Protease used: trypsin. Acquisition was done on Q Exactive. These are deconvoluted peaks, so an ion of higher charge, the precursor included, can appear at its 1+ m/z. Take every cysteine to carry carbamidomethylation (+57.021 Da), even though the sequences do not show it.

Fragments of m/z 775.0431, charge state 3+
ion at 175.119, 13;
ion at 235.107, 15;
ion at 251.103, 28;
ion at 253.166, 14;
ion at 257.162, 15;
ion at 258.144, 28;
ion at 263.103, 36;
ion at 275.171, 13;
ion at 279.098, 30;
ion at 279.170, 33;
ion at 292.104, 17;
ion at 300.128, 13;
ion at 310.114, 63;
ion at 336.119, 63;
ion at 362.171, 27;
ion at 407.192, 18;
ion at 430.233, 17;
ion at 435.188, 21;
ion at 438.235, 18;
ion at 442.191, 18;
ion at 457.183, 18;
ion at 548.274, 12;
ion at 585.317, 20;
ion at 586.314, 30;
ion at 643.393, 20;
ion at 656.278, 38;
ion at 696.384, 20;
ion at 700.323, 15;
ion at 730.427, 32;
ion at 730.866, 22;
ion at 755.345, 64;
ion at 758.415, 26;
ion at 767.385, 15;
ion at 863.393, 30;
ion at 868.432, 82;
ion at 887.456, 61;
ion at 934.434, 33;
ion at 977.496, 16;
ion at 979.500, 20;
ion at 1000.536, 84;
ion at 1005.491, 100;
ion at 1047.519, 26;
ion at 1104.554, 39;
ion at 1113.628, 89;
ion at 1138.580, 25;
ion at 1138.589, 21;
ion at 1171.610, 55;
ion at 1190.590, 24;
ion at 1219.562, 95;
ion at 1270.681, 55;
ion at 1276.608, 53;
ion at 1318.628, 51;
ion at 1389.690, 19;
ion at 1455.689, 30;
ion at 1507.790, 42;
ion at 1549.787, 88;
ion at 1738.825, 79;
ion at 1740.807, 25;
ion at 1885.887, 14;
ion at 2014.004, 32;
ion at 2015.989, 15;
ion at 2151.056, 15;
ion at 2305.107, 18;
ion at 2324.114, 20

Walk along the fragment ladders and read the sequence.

At charge 3+, a precursor m/z of 775.0431 gives a neutral mass of 2322.107 Da.

The y series is read from the C-terminus and starts from water plus a proton (19.018):
y2 275.171: +256.153 = a gap (could be K + Q, in either order)
y3 438.235: +163.064 = Y
y5 700.323: +262.088 = a gap (could be D + F, or M + M, in either order)
y6 863.393: +163.070 = Y
y7 934.434: +71.041 = A
y8 1047.519: +113.085 = L/I
y10 1219.562: +172.043 = a gap (could be D + G, in either order)
y11 1318.628: +99.066 = V
y12 1455.689: +137.061 = H
y? 2014.004: +558.315 = residues not identified by this step
y? 2151.056: +137.052 = H
Remaining mass between the last y ion and MH+: 172.06 = a gap (could be D + G, in either order)

Stepping through the b ions from the N-terminus, beginning from a proton (1.007):
b? 310.114: +309.107 = residues not identified by this step
b? 457.183: +147.069 = F
b? 656.278: +199.095 = a gap (could be A + Q, in either order)
b? 755.345: +99.067 = V
b? 868.432: +113.087 = L/I
b? 1005.491: +137.059 = H
b? 1104.554: +99.063 = V
b? 1276.608: +172.054 = a gap (could be D + G, in either order)
b? 1389.690: +113.082 = L/I
b? 1738.825: +349.135 = a gap (could be W + Y, in either order)
b? 1885.887: +147.062 = F
Step from the final b ion to the whole peptide (MH+ - H2O): 419.22 = residues not identified by this step

The complement of y 700.323 lies 115.03 from b 1738.825: D

That gives <172.06>HF<199.095>VLHV<172.054>LAYDFY<256.153>; these steps do not settle the rest. Each L may be isoleucine.

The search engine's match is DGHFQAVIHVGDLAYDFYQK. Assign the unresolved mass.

172.06 Da is DG, whose residues add up to 172.048.
199.095 Da is QA, whose residues add up to 199.096.
172.054 Da is GD, whose residues add up to 172.048.
256.153 Da is QK, whose residues add up to 256.154.
Whole peptide: calculated 2322.107 Da, measured 2322.107.

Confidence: 99%
Assigned peaks: 1005.49: b9, 1219.56: y10, 868.43: b8, 1738.83: b16, 755.35: b7, 310.11: b3, 1276.61: b12, 1318.63: y11, 1104.55: b10, 656.28: b6, 263.10: internal DF, 934.43: y7, 2014.00: y17, 863.39: y6, 1455.69: y12, 279.10: internal YD, 251.10: internal YD-CO, 258.14: y2-NH3, 1047.52: y8, 730.87: b14^2+, 1389.69: b13, 457.18: b4, 438.24: y3, 292.10: b3-H2O, 977.50: a9, 235.11: internal AY, 257.16: y2-H2O, 700.32: y5, 2151.06: y18, 1885.89: b17, 275.17: y2